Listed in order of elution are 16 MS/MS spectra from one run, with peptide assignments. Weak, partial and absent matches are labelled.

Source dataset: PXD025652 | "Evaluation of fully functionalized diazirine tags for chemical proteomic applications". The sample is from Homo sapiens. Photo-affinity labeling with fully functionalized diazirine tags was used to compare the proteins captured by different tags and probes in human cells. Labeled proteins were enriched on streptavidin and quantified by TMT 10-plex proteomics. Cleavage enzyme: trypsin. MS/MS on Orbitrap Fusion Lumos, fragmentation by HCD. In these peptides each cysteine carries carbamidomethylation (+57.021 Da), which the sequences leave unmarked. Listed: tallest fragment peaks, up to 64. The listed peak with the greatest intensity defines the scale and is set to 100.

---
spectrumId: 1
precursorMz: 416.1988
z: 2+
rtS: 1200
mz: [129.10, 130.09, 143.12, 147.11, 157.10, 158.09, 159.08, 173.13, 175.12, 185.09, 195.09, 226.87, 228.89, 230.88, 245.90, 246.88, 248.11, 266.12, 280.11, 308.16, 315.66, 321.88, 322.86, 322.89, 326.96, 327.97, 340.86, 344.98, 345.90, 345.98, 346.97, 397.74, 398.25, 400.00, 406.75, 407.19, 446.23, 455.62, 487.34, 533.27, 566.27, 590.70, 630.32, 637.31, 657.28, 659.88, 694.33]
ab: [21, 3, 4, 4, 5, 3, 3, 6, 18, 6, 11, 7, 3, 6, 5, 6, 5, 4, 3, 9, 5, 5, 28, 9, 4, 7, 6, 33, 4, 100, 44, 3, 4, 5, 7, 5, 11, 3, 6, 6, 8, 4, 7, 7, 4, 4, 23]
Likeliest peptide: HGAPMYR 95%
Theoretical neutral mass: 830.3857 Da
Order taken from the database: P4-Y6
Peak labels: 175.12 y1 +R, 566.27 y4 +PMY, 637.31 y5 +A, 694.33 y6 +G, 195.09 b2 +HG, 266.12 b3 +A, 657.28 b6 +PMY, 158.09 y1-NH3, 248.11 b3-H2O, 407.19 parent-H2O++

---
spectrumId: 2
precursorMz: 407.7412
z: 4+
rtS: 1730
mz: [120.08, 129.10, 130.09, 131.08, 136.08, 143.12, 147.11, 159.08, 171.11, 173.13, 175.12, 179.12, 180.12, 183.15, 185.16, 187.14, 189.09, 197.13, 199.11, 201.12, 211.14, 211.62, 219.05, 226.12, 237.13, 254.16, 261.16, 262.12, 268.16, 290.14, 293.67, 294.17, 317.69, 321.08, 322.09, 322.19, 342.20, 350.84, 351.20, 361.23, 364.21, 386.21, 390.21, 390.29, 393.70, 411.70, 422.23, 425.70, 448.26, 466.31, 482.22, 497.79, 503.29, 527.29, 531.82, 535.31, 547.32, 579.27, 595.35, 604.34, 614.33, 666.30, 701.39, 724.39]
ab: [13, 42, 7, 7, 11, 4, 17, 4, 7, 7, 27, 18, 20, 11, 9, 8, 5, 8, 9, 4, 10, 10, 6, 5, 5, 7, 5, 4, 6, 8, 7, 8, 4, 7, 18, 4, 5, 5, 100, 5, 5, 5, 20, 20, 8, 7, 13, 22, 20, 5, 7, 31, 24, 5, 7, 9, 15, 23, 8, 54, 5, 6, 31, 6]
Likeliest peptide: RHQLVVSSPPRPVR 99%
Theoretical neutral mass: 1626.9430 Da
Order taken from the database: R1-H2, P9-V13
Peak labels: 175.12 y1 +R, 361.23 y6++, 448.26 y8++ +SS, 497.79 y9++ +V, 547.32 y10++ +V, 294.17 b2 +RH, 422.23 b3 +Q, 211.62 b3++, 535.31 b4 +L, 268.16 b4++, 317.69 b5++ +V, 595.35 y11-NH3++

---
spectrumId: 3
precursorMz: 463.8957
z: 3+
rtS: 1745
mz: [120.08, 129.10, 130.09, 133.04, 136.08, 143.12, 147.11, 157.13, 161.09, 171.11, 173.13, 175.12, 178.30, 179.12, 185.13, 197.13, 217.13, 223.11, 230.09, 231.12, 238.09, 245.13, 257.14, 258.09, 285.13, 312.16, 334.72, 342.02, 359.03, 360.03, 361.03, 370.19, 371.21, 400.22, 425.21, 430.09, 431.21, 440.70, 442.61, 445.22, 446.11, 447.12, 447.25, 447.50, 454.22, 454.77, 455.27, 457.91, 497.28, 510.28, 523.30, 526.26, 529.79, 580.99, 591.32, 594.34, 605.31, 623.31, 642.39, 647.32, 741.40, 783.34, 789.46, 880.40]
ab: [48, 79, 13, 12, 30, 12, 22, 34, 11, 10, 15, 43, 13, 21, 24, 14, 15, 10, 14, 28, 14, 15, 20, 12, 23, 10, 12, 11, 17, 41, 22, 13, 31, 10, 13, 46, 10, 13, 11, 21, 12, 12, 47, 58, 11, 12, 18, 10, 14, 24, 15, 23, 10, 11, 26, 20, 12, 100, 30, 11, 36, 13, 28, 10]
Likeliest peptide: KHPFPCPTSYR 99%
Theoretical neutral mass: 1388.6659 Da
Order taken from the database: K1-F4, S9-Y10
Peak labels: 175.12 y1 +R, 425.21 y3 +SY, 526.26 y4 +T, 623.31 y5 +P, 312.16 y5++, 783.34 y6 +C, 880.40 y7 +P, 440.70 y7++, 510.28 b4, 605.31 y5-H2O, 120.08 imm F, 133.04 imm C(cam), 136.08 imm Y

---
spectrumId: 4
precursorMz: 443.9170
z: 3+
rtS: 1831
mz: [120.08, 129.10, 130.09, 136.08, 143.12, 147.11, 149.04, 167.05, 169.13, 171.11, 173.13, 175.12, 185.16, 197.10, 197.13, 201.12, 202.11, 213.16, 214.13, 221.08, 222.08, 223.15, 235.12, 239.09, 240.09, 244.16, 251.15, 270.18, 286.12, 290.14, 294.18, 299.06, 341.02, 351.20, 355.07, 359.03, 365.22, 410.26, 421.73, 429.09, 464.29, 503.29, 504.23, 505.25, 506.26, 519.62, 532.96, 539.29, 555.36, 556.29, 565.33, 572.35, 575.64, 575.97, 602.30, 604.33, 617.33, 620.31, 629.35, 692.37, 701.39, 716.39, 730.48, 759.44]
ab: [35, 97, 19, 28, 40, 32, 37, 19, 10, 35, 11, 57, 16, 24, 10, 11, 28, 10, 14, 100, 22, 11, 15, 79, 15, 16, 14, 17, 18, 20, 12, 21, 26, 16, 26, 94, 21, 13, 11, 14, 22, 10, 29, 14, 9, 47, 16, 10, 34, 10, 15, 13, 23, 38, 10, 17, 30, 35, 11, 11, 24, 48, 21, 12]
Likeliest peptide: HLLQHPTLSQR 90%
Theoretical neutral mass: 1328.7313 Da
Order taken from the database: H1-L2, L3-H5, L8-Q10
Peak labels: 175.12 y1 +R, 503.29 y4 +LSQ, 604.33 y5 +T, 701.39 y6 +P, 351.20 y6++, 251.15 b2 +HL, 629.35 b5 +LQH, 223.15 a2
Another precursor seems to contribute: HPLTGGGM[Oxidation]TVAFK, 3+, precursor 444.56. Ions: 147.11 y1, 235.12 b2, 294.18 y2, 365.22 y3, 464.29 y4, 565.33 y5, 620.31 b7

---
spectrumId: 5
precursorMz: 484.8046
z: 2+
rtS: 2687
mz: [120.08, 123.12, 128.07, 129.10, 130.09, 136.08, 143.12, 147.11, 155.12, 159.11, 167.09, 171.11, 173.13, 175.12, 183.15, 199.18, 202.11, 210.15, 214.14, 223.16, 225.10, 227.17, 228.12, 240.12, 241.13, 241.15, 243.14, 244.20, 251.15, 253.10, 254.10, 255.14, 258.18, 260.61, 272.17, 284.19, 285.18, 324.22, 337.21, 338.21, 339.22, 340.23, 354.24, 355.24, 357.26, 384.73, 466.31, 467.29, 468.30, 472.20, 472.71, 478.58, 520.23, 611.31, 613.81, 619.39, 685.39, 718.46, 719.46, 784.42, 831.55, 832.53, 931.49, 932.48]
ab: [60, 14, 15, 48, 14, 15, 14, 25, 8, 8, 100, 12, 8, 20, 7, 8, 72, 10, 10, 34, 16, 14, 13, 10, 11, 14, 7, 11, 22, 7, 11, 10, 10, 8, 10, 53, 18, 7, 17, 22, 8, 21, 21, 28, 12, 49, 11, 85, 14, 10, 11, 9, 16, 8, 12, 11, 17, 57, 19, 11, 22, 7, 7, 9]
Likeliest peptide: HIVIFALR 95%
Theoretical neutral mass: 967.5967 Da
Order taken from the database: I4-L7
Peak labels: 175.12 y1 +R, 619.39 y5, 718.46 y6 +V, 831.55 y7 +I, 251.15 b2 +HI, 223.16 a2, 120.08 imm F

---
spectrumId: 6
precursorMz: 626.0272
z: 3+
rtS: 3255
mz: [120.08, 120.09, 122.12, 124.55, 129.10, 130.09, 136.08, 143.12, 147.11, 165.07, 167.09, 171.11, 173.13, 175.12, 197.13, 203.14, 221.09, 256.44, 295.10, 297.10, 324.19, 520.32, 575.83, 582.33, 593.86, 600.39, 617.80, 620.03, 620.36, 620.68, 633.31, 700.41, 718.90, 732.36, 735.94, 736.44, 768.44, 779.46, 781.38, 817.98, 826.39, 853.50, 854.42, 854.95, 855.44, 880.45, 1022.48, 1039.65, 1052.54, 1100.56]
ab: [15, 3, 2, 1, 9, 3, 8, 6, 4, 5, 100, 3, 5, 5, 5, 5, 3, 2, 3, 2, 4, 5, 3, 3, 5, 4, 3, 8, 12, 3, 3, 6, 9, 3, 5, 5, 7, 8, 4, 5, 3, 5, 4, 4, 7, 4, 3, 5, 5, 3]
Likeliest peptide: QLVVSYFPDKVALLQR 90%
Theoretical neutral mass: 1875.0618 Da
Order taken from the database: Q1-L2, S5-Y6, P8-V11, A12-Q15
Peak labels: 175.12 y1 +R, 600.39 y5, 1039.65 y9, 520.32 y9++, 593.86 y10++ +F, 718.90 y12++ +SY, 768.44 y13++ +V, 817.98 y14++ +V, 324.19 b3-NH3, 620.03 parent-H2O+++, 620.36 parent-NH3+++, 120.08 imm F, 136.08 imm Y

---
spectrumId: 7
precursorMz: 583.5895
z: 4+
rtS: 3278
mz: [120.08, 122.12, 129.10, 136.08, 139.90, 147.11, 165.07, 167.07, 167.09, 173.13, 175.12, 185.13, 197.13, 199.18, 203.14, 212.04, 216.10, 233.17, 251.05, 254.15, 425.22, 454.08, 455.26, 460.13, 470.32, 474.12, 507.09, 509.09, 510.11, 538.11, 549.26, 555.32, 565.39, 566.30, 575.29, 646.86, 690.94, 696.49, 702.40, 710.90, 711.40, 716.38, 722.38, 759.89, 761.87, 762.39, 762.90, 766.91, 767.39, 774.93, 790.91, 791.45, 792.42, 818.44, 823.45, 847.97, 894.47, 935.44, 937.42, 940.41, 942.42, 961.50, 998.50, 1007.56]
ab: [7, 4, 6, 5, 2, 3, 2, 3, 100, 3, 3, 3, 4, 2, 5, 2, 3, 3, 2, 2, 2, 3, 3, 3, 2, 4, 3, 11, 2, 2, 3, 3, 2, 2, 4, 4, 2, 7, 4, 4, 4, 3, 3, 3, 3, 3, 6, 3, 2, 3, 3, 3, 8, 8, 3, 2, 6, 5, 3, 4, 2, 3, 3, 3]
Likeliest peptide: RLVTLISQQATLLASNEAFKK 90%
Theoretical neutral mass: 2330.3322 Da
Order taken from the database: R1-T4, A10-L12, A14-K20
Peak labels: 147.11 y1 +K, 894.47 y8, 1007.56 y9 +L, 646.86 y12++ +ATL, 710.90 y13++ +Q, 774.93 y14++ +Q, 818.44 y15++ +S, 470.32 b4, 696.49 b6 +LI, 129.10 y1-H2O, 565.39 b5-H2O, 120.08 imm F, 711.40 y13++ 13C

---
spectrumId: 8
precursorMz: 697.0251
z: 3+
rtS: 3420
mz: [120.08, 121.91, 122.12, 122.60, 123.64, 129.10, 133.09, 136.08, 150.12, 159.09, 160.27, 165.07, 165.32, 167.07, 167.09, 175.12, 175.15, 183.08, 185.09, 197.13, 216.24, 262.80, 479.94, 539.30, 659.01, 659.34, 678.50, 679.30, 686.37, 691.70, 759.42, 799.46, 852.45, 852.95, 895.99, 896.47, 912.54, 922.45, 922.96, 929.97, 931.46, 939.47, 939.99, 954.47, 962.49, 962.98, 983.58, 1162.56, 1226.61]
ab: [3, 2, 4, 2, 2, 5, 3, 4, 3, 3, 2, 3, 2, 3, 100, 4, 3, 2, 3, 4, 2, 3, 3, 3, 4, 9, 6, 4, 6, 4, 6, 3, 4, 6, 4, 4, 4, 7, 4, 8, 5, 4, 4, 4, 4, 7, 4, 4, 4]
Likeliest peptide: GGPSSWGYVSQALLFHQVR 99%
Theoretical neutral mass: 2088.0541 Da
Order taken from the database: G7-Q11, H16-V18
Peak labels: 175.12 y1 +R, 539.30 y4 +HQV, 686.37 y5 +F, 799.46 y6 +L, 912.54 y7 +L, 983.58 y8 +A, 759.42 y13++, 852.45 y14++ +W, 939.47 y16++ +SS, 659.01 y17+++ +P, 120.08 imm F, 136.08 imm Y, 159.09 imm W, 852.95 y14++ 13C

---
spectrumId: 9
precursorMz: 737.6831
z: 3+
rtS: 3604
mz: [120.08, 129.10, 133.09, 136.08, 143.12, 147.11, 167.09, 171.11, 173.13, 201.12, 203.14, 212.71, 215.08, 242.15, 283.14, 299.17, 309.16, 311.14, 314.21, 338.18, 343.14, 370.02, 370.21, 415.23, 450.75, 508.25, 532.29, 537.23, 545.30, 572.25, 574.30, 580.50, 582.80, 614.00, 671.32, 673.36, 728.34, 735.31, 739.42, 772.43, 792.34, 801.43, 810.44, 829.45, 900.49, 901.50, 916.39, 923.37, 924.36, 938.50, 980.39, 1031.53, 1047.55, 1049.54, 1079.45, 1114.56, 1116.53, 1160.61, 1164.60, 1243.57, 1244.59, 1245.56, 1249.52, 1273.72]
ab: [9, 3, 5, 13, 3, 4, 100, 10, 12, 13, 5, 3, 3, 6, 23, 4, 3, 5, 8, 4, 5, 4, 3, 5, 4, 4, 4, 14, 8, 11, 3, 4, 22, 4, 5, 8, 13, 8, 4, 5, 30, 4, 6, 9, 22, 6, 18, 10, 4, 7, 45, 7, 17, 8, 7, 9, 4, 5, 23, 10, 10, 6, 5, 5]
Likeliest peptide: VAAQGFVVGAMTVGMGYSM[Oxidation]YR 99%
Theoretical neutral mass: 2210.0323 Da
Order taken from the database: V1-A2, G5-F6, S18-M19, Y20-R21
Peak labels: 338.18 y2 +YR, 572.25 y4 +SM[Oxidation], 735.31 y5 +Y, 792.34 y6 +G, 923.37 y7 +M, 980.39 y8 +G, 1079.45 y9 +V, 171.11 b2 +VA, 242.15 b3 +A, 370.21 b4 +Q, 574.30 b6 +GF, 673.36 b7 +V, 772.43 b8 +V, 829.45 b9 +G, 900.49 b10 +A, 1031.53 b11 +M, 508.25 y4-CH4SO, 671.32 y5-CH4SO, 916.39 y8-CH4SO, 1114.56 b12-H2O, 143.12 a2, 120.08 imm F, 136.08 imm Y
Another precursor seems to contribute: TVLIM[Oxidation]ELINNVAK, 2+, precursor 737.42. Ions: 147.11 y1, 201.12 b2, 314.21 b3, 545.30 y5, 1047.55 y9, 1273.72 y11

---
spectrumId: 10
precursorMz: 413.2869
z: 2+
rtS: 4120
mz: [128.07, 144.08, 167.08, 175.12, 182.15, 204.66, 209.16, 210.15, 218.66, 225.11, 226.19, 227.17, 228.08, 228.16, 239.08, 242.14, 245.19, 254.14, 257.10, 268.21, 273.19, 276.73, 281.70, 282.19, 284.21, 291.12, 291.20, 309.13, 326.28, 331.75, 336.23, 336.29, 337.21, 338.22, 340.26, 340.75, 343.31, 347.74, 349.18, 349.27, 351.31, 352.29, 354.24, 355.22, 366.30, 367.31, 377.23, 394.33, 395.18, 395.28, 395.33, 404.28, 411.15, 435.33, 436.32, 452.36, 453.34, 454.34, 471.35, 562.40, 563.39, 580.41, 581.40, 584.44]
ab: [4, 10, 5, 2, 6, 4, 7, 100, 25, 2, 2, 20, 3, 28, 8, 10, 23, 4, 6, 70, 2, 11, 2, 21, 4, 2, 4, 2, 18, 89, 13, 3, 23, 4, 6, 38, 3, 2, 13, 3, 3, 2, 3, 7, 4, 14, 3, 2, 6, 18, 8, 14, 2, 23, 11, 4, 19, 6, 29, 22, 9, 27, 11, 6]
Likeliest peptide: unidentified

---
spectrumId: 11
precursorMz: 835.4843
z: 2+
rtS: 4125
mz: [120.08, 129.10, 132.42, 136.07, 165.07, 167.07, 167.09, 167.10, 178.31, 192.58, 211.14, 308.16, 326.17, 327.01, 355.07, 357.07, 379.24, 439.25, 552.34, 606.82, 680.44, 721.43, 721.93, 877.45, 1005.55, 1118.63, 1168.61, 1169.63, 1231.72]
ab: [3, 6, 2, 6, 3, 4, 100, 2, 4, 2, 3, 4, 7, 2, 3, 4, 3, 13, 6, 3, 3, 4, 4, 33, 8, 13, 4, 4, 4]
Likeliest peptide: DLPLLIENM[Oxidation]KKALR 90%
Theoretical neutral mass: 1668.9597 Da
Order taken from the database: D1-L2, E7-R14
Peak labels: 1005.55 y8, 1118.63 y9 +I, 1231.72 y10 +L, 721.43 y12++ +PL, 326.17 b3 +DLP, 439.25 b4 +L, 552.34 b5 +L, 308.16 b3-H2O, 721.93 y12++ 13C

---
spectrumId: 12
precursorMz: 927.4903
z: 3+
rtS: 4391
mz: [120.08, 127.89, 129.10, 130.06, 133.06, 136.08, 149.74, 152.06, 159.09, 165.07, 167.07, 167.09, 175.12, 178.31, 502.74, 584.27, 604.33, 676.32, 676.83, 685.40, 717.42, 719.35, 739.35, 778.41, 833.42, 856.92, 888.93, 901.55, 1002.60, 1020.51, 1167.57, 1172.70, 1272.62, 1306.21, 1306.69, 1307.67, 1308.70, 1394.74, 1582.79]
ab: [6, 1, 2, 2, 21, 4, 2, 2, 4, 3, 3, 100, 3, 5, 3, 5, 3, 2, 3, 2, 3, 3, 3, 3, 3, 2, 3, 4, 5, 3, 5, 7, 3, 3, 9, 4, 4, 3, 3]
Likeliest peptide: DRIHSTYMYLAGSIGLTALSAIAISR 90%
Theoretical neutral mass: 2779.4691 Da
Order taken from the database: D1-M8, L10-A11, G12-I14, A18-L19, S20-S25
Peak labels: 175.12 y1 +R, 717.42 y7, 901.55 y9 +AL, 1002.60 y10 +T, 1172.70 y12 +GL, 502.74 b8++, 584.27 b9++ +Y, 676.32 b11++ +LA, 833.42 b15++, 739.35 b13-H2O++, 136.08 imm Y, 676.83 b11++ 13C

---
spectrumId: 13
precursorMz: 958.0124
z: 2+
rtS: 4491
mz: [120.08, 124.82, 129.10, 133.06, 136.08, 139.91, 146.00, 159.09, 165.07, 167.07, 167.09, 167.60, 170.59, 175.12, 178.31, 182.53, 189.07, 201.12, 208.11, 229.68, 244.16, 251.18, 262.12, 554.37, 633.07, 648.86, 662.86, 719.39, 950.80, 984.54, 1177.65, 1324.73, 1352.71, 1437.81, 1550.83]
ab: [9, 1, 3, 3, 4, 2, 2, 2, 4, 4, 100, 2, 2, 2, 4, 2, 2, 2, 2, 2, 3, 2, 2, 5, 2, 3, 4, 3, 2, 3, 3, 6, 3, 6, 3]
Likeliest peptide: KNVLVTGGFFGGFLLGMAS 60%
Peak labels: 554.37 b5, 1177.65 b12, 1324.73 b13 +F, 662.86 b13++, 1437.81 b14 +L, 719.39 b14++, 120.08 imm F

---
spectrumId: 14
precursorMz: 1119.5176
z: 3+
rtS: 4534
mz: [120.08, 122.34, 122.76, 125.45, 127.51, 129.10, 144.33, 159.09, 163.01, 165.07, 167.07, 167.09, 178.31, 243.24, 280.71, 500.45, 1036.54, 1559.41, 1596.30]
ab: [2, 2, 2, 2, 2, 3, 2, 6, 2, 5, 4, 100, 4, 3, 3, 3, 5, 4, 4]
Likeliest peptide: none found

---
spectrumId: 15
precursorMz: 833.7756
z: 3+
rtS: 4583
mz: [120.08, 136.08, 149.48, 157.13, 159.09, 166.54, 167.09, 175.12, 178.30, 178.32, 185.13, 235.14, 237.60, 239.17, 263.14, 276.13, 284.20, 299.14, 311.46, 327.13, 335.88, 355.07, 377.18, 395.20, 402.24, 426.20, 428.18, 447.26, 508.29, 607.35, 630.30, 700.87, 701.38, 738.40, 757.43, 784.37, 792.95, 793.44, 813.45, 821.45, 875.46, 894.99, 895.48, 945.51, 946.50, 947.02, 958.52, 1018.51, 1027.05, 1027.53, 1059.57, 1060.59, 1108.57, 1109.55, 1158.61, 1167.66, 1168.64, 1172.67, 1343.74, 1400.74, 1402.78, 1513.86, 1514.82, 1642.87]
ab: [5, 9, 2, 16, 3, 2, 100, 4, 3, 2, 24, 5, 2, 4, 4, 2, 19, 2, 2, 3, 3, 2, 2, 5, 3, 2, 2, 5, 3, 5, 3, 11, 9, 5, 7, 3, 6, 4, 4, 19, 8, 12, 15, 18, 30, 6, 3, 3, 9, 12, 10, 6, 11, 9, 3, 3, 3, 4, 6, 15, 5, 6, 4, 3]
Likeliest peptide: ALVYYTFGALGGNLIAHMVLGYR 99%
Theoretical neutral mass: 2498.3144 Da
Order taken from the database: A1-L2, G8-A9, G12-N13, G21-Y22
Peak labels: 175.12 y1 +R, 395.20 y3 +GY, 508.29 y4 +L, 607.35 y5 +V, 738.40 y6 +M, 875.46 y7 +H, 946.50 y8 +A, 1059.57 y9 +I, 1172.67 y10 +L, 1343.74 y12 +GN, 1400.74 y13 +G, 700.87 y13++, 1513.86 y14 +L, 757.43 y14++, 821.45 y16++ +GA, 894.99 y17++ +F, 945.51 y18++ +T, 1027.05 y19++ +Y, 1108.57 y20++ +Y, 185.13 b2 +AL, 284.20 b3 +V, 447.26 b4 +Y, 1018.51 y19-NH3++, 157.13 a2, 235.14 internal VY-CO, 263.14 internal VY, 276.13 internal FGA, 299.14 internal YY-CO, 327.13 internal YY, 377.18 internal TFGA, 426.20 internal VYY, 428.18 internal YYT, 120.08 imm F, 136.08 imm Y, 895.48 y17++ 13C

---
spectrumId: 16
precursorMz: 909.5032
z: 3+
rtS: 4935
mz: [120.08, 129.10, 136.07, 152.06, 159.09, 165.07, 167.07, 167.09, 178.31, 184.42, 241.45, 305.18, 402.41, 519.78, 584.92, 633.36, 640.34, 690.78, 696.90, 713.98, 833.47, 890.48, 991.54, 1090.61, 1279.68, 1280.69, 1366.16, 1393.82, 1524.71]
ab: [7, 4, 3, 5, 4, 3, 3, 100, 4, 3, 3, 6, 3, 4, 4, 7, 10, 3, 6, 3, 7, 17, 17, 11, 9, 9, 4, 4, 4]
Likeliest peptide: AWTKYQLFLAGLMLVTGSINTLSAK 90%
Theoretical neutral mass: 2725.4877 Da
Order taken from the database: A1-F8, L9-G11, L12-L14, T16-G17, S18-I19, N20-L22, S23-K25
Peak labels: 305.18 y3 +SAK, 633.36 y6 +NTL, 833.47 y8 +SI, 991.54 y10 +TG, 1090.61 y11 +V, 519.78 b8++, 1279.68 b11 +LAG, 640.34 b11++, 129.10 y1-H2O, 120.08 imm F, 136.07 imm Y, 159.09 imm W